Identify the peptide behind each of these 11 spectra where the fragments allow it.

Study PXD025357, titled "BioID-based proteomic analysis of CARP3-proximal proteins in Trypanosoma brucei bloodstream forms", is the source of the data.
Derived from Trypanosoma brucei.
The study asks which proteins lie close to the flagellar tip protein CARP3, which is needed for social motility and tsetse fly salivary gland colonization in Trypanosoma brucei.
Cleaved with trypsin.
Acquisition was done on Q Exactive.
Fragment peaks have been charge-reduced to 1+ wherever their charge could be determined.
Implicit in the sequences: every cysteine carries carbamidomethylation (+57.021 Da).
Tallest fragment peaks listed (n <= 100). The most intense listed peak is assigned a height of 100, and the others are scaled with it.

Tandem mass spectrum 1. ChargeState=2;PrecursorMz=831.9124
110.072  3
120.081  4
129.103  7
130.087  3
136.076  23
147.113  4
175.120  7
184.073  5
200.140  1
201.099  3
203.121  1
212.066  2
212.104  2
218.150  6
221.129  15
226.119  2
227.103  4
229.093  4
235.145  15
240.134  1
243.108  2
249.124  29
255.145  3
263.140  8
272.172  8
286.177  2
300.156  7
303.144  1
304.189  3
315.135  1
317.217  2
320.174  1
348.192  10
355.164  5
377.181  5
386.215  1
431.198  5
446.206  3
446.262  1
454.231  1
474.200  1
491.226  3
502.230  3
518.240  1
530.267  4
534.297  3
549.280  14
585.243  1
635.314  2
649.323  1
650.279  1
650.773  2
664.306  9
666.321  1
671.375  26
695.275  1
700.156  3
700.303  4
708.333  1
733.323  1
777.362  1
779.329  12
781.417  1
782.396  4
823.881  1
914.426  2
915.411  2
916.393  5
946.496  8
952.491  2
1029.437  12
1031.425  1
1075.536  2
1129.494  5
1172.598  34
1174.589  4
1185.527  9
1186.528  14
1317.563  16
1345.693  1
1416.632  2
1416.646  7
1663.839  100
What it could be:
#1 YVNNPEFQPQEVAK: 99%
Peak labels: y1 +K at 147.113; y2 +A at 218.150; y3 +V at 317.217; y4 +E at 446.262; y6 +PQ at 671.375; y8 +FQ at 946.496; y9 +E at 1075.536; y10 +P at 1172.598; b2 +YV at 263.140; b3 +N at 377.181; b4 +N at 491.226; y1-H2O at 129.103; y1-NH3 at 130.087; y2-H2O at 200.140; y7-H2O at 781.417; y11-NH3^2+ at 635.314; b4-NH3 at 474.200; a2 at 235.145; int. EVA at 300.156; int. PQE at 355.164; int. PQEV at 454.231; int. PEFQ at 502.230; imm(F) at 120.081; imm(Y) at 136.076

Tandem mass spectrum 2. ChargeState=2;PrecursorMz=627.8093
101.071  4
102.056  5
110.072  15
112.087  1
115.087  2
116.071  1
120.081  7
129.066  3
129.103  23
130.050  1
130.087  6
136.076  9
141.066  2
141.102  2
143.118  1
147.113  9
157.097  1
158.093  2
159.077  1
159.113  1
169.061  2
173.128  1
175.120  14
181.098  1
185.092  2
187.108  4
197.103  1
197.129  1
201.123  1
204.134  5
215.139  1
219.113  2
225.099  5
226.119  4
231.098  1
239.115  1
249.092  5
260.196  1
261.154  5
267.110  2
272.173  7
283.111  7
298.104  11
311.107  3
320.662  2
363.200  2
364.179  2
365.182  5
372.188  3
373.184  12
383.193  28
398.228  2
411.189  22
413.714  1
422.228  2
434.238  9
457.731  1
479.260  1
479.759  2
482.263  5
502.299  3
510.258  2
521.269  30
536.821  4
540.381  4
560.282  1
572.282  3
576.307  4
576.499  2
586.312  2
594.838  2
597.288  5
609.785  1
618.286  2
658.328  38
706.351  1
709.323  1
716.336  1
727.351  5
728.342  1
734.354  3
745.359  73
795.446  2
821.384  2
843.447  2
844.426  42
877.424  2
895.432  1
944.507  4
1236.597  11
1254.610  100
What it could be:
#1 (pyro)-QGEIVSHSATSR: 99%
Peak labels: y1 +R at 175.120; y3 +TS at 363.200; y4 +A at 434.238; y5 +S at 521.269; y6 +H at 658.328; y7 +S at 745.359; y7^2+ at 373.184; y8 +V at 844.426; y9^2+ +I at 479.260; b2 +(pyro)-QG at 169.061; b3 +E at 298.104; b4 +I at 411.189; b5 +V at 510.258; b6 +S at 597.288; b7 +H at 734.354; b8 +S at 821.384; y1-NH3 at 158.093; y6-H2O^2+ at 320.662; y7-H2O at 727.351; y7-H2O^2+ at 364.179; y8-H2O^2+ at 413.714; b7-H2O at 716.336; a2 at 141.066; a4 at 383.193; a5 at 482.263; a7 at 706.351; prec at 1254.610; int. SA at 159.077; int. VS-CO at 159.113; int. VS at 187.108; int. SH-CO at 197.103; int. SH at 225.099; imm(Q) at 101.071; imm(E) at 102.056; imm(H) at 110.072; imm(R-NH3) at 112.087

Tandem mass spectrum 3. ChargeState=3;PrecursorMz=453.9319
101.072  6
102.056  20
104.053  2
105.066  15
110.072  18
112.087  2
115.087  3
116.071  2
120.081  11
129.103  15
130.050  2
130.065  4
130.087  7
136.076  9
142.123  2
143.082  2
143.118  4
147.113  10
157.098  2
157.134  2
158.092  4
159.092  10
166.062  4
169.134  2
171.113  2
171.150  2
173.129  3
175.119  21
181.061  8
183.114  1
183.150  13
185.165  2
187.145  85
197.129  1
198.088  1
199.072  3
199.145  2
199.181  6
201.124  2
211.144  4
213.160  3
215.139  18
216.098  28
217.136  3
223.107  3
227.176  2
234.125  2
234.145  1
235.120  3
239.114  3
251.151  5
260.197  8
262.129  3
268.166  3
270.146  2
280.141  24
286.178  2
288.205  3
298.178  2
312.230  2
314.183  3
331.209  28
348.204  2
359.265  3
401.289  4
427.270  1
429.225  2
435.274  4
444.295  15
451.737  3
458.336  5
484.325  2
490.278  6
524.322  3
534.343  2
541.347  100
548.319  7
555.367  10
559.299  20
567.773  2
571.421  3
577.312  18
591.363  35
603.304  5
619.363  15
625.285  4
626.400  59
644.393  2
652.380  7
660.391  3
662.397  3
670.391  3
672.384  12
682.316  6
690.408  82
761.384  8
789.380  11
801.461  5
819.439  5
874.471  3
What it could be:
#1 LHTHNWIVVLK: 90%
Peak labels: y1 +K at 147.113; y2 +L at 260.197; y3 +V at 359.265; y4 +V at 458.336; y5 +I at 571.421; b2 +LH at 251.151; b5 +THN at 603.304; b6 +W at 789.380; b7^2+ +I at 451.737; y1-H2O at 129.103; y1-NH3 at 130.087; a6 at 761.384; imm(H) at 110.072; imm(W) at 159.092

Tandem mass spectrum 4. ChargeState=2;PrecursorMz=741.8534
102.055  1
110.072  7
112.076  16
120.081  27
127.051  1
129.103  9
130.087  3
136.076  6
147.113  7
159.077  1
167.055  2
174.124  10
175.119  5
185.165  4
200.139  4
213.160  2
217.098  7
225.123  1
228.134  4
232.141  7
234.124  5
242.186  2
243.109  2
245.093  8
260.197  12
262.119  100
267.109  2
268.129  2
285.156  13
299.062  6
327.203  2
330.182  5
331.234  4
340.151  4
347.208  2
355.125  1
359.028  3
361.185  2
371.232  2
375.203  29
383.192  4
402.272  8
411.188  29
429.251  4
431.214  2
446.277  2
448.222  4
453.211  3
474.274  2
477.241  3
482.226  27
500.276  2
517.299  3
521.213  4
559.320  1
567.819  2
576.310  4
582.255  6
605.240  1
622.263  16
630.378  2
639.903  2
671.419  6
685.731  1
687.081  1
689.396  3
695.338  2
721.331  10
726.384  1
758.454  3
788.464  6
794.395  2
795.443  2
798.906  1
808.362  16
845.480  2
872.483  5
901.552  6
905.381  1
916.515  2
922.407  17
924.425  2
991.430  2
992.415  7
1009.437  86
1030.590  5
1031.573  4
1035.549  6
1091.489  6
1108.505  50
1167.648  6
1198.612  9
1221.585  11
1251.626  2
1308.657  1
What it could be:
#1 FNIVSNSVTCEGR: 99%
Peak labels: y1 +R at 175.119; y2 +G at 232.141; y3 +E at 361.185; y4 +C at 521.213; y5 +T at 622.263; y6 +V at 721.331; y7 +S at 808.362; y8 +N at 922.407; y9 +S at 1009.437; y10 +V at 1108.505; y11 +I at 1221.585; b2 +FN at 262.119; b3 +I at 375.203; b4 +V at 474.274; y5-NH3 at 605.240; y8-NH3 at 905.381; y9-H2O at 991.430; y9-NH3 at 992.415; y10-NH3 at 1091.489; b2-NH3 at 245.093; a2 at 234.124; a3 at 347.208; a4 at 446.277; int. IV-CO at 185.165; int. NI-CO at 200.139; int. IV at 213.160; int. NI at 228.134; int. NIV at 327.203; imm(E) at 102.055; imm(F) at 120.081

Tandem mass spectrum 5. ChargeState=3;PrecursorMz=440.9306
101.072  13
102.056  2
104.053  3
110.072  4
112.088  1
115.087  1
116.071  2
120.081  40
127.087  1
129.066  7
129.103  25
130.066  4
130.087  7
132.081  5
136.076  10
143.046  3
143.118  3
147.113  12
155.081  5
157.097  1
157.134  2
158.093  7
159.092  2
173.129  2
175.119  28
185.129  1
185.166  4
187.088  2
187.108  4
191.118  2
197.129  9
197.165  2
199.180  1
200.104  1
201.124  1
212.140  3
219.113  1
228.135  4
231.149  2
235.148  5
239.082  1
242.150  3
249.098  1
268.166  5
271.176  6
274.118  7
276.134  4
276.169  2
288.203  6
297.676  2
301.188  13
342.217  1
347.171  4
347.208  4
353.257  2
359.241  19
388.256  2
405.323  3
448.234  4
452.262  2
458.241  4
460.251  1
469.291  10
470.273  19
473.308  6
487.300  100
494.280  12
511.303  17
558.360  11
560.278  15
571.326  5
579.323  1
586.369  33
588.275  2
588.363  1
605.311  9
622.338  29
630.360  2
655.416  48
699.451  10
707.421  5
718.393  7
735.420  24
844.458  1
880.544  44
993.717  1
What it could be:
#1 KFAFQLVQALR: 99%
Peak labels: y1 +R at 175.119; y2 +L at 288.203; y3 +A at 359.241; y4 +Q at 487.300; y5 +V at 586.369; y6 +L at 699.451; b2 +KF at 276.169; b3 +A at 347.208; b4 +F at 494.280; b5 +Q at 622.338; b6 +L at 735.420; y1-NH3 at 158.093; y2-NH3 at 271.176; y3-NH3 at 342.217; y4-H2O at 469.291; y4-NH3 at 470.273; b5-NH3 at 605.311; b6-NH3 at 718.393; a6 at 707.421; int. AL-CO at 157.134; int. AL at 185.129; int. FA-CO at 191.118; int. QA at 200.104; int. FA at 219.113; int. VQ at 228.135; int. QL at 242.150; int. FQ at 276.134; int. AFQ at 347.171; imm(Q) at 101.072; imm(R-NH3) at 112.088; imm(F) at 120.081

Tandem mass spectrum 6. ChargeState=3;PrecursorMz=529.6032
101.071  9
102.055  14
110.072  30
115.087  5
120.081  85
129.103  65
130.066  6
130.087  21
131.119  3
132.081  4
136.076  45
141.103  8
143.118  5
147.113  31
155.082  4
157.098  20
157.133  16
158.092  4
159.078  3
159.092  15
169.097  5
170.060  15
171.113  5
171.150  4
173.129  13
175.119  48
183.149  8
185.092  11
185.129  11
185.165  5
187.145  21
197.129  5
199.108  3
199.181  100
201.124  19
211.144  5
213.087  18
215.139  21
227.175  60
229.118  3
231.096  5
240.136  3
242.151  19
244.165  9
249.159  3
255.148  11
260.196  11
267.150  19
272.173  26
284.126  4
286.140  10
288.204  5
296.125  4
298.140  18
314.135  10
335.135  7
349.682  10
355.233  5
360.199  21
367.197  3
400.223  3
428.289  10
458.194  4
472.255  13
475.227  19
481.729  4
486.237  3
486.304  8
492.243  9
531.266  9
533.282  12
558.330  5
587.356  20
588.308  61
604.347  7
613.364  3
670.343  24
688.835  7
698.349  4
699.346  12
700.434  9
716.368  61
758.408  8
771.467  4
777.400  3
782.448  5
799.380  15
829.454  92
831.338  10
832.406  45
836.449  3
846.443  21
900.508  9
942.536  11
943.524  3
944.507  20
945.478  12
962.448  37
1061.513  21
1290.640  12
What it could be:
#1 LPDTVVYEHNFPR: 99%
Peak labels: y1 +R at 175.119; y2 +P at 272.173; y4 +NF at 533.282; y4^2+ at 267.150; y5 +H at 670.343; y6 +E at 799.380; y7 +Y at 962.448; y7^2+ at 481.729; y8 +V at 1061.513; y8^2+ at 531.266; y11^2+ +DTV at 688.835; b2 +LP at 211.144; y1-NH3 at 158.092; y2-NH3 at 255.148; a2 at 183.149; int. PDT-H2O at 296.125; int. PDT at 314.135; imm(E) at 102.055; imm(H) at 110.072; imm(F) at 120.081; imm(Y) at 136.076

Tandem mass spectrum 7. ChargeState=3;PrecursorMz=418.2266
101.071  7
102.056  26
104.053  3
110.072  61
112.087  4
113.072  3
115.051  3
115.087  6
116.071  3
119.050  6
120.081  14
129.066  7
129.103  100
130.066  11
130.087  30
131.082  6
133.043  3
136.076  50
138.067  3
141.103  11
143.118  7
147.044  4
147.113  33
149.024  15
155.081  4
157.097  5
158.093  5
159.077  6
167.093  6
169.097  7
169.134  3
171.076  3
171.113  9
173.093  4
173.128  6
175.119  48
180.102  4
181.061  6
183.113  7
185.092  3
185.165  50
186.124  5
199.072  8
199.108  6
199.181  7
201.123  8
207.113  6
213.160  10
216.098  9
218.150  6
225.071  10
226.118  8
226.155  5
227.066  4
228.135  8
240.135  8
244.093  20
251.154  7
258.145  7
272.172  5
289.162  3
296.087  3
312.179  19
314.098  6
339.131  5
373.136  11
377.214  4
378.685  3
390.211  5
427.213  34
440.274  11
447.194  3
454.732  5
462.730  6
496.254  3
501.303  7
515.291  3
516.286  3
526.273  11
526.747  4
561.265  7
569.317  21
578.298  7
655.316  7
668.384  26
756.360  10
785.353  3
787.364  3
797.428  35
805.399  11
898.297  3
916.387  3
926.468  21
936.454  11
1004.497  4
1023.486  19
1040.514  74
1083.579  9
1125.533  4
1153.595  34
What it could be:
#1 VLNEEVEKHR: 99%
Peak labels: y1 +R at 175.119; y2 +H at 312.179; y3 +K at 440.274; y4 +E at 569.317; y5 +V at 668.384; y6 +E at 797.428; y7 +E at 926.468; y8 +N at 1040.514; y9 +L at 1153.595; b2 +VL at 213.160; y1-NH3 at 158.093; y6-H2O^2+ at 390.211; y7-H2O^2+ at 454.732; y8-NH3 at 1023.486; a2 at 185.165; int. NEE at 373.136; imm(E) at 102.056; imm(H) at 110.072; imm(R-NH3) at 112.087

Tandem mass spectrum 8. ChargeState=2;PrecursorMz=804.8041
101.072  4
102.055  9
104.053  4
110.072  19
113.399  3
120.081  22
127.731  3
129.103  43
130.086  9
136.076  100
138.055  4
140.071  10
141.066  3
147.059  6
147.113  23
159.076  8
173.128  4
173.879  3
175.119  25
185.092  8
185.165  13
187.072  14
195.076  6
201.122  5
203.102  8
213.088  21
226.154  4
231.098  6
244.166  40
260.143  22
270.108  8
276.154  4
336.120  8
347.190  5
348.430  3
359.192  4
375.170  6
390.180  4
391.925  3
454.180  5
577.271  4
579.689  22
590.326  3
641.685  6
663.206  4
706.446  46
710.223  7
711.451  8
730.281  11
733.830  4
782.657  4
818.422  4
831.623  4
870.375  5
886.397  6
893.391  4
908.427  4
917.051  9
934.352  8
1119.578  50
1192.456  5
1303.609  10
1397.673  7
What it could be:
#1 GETEEEYMWCM(ox)K: 75%
#2 GETEEEYM(ox)WCMK: 15%
The peaks do not settle the modification site.
Peak labels, assuming the first: y1 +K at 147.113; y3 +CM(ox) at 454.180; y6 +YMW at 934.352; y8 +EE at 1192.456; b2 +GE at 187.072; y1-H2O at 129.103; y1-NH3 at 130.086; y3-CH4SO at 390.180; b3-H2O at 270.108; a2 at 159.076; imm(E) at 102.055; imm(M) at 104.053; imm(Y) at 136.076

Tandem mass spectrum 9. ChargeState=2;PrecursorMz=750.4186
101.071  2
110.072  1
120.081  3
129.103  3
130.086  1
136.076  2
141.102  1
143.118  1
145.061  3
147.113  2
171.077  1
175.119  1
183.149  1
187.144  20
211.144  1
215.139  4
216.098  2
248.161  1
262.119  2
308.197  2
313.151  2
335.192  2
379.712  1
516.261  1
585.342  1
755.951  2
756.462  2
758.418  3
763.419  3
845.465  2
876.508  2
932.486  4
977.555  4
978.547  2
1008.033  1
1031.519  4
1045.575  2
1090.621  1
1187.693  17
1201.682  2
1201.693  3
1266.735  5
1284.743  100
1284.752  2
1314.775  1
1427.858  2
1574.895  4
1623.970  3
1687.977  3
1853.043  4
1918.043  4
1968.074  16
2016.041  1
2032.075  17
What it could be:
#1 SGAPPLTISEVLSTK: 99%
Peak labels: y1 +K at 147.113; y2 +T at 248.161; y3 +S at 335.192; y7 at 763.419; y8 +I at 876.508; y9 +T at 977.555; y11 +PL at 1187.693; y12 +P at 1284.743; b2 +SG at 145.061; b3 +A at 216.098; b4 +P at 313.151; y1-H2O at 129.103; y1-NH3 at 130.086; y11-H2O^2+ at 585.342; y12-H2O at 1266.735; int. PL-CO at 183.149; int. LT-CO at 187.144; int. PL at 211.144; int. LT at 215.139; int. PPL at 308.197

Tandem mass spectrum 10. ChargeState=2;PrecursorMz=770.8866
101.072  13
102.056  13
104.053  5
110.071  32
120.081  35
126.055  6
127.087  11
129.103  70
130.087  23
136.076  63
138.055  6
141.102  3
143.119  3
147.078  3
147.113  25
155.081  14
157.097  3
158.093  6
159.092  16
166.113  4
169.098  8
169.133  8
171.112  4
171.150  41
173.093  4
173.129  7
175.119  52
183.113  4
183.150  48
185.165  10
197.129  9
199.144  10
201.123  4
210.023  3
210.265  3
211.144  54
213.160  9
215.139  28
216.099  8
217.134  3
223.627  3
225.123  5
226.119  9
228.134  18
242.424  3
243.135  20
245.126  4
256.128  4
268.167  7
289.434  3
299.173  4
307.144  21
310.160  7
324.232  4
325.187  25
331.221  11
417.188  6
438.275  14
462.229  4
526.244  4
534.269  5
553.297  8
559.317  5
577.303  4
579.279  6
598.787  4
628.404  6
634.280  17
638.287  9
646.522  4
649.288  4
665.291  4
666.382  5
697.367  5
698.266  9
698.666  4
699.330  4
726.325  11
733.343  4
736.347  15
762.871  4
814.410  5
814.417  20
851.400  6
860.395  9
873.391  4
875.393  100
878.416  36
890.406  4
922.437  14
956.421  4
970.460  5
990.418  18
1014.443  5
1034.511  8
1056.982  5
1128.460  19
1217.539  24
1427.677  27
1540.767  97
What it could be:
#1 IPLNIDPEDVQCK: 99%
Peak labels: y1 +K at 147.113; y2 +C at 307.144; y4 +VQ at 534.269; y5 +D at 649.288; y7 +PE at 875.393; y8 +D at 990.418; y10 +NI at 1217.539; y12 +PL at 1427.677; b2 +IP at 211.144; b3 +L at 324.232; b4 +N at 438.275; b6 +ID at 666.382; y1-H2O at 129.103; y1-NH3 at 130.087; y3-H2O at 417.188; a2 at 183.150; prec at 1540.767; int. PLN at 325.187; int. PLNID at 553.297; imm(Q) at 101.072; imm(E) at 102.056

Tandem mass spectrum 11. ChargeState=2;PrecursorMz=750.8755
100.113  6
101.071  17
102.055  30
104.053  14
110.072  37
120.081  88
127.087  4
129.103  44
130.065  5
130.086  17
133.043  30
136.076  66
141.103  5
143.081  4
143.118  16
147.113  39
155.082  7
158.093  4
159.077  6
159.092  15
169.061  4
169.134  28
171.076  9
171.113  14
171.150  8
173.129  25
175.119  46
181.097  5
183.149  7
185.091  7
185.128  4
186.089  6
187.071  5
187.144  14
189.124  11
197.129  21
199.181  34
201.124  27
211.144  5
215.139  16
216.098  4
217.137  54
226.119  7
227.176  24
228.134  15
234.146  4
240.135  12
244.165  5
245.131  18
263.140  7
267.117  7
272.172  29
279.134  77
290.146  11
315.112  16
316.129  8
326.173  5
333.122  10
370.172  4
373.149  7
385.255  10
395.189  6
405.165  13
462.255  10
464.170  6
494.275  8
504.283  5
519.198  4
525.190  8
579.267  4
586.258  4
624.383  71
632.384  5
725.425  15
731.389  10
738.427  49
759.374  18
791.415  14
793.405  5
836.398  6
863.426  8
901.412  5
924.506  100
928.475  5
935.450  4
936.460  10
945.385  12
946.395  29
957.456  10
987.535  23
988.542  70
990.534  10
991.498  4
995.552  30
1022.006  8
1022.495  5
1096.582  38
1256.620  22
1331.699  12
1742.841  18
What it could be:
#1 MICTAWNPAALPR: 99%
Peak labels: y1 +R at 175.119; y2 +P at 272.172; y3 +L at 385.255; y6 +PAA at 624.383; y7 +N at 738.427; y8 +W at 924.506; y9 +A at 995.552; y10 +T at 1096.582; y11 +C at 1256.620; b2 +MI at 245.131; b3 +C at 405.165; y1-NH3 at 158.093; a2 at 217.137; int. PAA at 240.135; int. CTA-H2O at 315.112; int. CTA at 333.122; imm(M) at 104.053; imm(C(cam)) at 133.043; imm(W) at 159.092